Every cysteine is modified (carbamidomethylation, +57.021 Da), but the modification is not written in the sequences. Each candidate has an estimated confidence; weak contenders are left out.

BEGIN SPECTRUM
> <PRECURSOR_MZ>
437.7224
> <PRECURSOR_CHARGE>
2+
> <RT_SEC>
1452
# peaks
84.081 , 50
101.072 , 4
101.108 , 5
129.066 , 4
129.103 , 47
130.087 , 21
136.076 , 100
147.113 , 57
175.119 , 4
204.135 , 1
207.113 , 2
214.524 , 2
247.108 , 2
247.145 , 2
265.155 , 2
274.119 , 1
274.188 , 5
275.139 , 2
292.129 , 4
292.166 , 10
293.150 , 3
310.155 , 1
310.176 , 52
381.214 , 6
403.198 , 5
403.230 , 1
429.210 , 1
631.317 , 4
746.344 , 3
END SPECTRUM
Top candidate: unidentified
Precursor neutral mass: 873.430 Da

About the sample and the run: Source organism: Staphylococcus aureus. Conditions of this sample: strain: SA191REV (sequence type 239); material: cells; medium: LB. enzyme=trypsin. Instrument | Q Exactive HF.